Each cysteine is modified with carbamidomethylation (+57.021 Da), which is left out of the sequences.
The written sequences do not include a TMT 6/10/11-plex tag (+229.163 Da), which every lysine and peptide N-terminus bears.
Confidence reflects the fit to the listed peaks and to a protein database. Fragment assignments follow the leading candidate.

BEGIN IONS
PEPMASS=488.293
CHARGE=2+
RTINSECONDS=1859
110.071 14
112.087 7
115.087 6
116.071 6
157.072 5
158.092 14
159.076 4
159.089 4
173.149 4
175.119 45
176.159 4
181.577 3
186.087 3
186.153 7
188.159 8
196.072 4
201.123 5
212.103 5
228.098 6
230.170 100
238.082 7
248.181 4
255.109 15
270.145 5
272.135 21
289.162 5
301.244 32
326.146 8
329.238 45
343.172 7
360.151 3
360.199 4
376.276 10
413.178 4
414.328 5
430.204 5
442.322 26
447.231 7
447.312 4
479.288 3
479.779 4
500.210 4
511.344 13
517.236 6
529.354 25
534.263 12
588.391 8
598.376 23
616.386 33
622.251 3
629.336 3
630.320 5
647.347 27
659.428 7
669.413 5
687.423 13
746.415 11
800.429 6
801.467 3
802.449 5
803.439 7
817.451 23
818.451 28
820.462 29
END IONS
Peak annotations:
- cleaved tag, 230.170
- y(1), 175.119
- b(1), 329.238
- b(4), 616.386
- a(1), 301.244
- y(6), 647.347
- b(2), 442.322
- b(3), 529.354
- b(4)-H2O, 598.376
- y(2)-NH3, 272.135
- y(1)-NH3, 158.092
- b(5), 687.423
- b(3)-H2O, 511.344
- y(5), 534.263
- a(4), 588.391
- immonium R-NH3, 112.087
- a(5), 659.428
- y(4), 447.231
- y(3)-NH3, 343.172
- y(5)-NH3, 517.236
- b(5)-H2O, 669.413
- IS internal, 201.123
- y(6)-NH3, 630.320
- a(2), 414.328
- y(4)-NH3, 430.204
- y(2), 289.162
- parent-NH3++, 479.779
- y(3), 360.199
- SA internal, 159.076
- parent-H2O++, 479.288
- y(6)-H2O, 629.336
- SSAN internal, 360.151
- AN internal, 186.087
- b(6), 801.467
Candidate sequences:
1. VISSANR (prob. 0.99)
Modified residues: only the fixed ones
Formula: C38[13C]4H75N12[15N]O13
Monoisotopic mass: 974.5712 Da
Intensity explained: 68%
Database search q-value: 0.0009
Neutral mass: 974.571 Da
Order not shown by the fragments: none

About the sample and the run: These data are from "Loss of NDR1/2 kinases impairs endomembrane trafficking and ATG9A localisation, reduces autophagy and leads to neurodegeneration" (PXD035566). Biological source: Mus musculus. The study asks how loss of the kinases NDR1 and NDR2 in neurons affects brain proteostasis, endocytosis and autophagy. Hippocampi from five neuron-specific Ndr1/2 double knockout mice and five control littermates at postnatal day 20 were TMT 10-plex labelled and analysed for total proteome and phosphoproteome. Only two runs are deposited: one high-pH fraction of the total proteome acquired with two fragmentation methods. Sample details: strain: C57BL/6J background; material: hippocampus; time: postnatal day 20; extract: total proteome (phospho-enrichment flow-through), high-pH reversed-phase fraction; tmt mix: 5 control and 5 Ndr1/2 double knockout hippocampi; fraction: high-pH fraction 4. The protein sample was treated with trypsin for digestion. Peptides were fragmented with HCD and the spectra were recorded on Orbitrap Eclipse.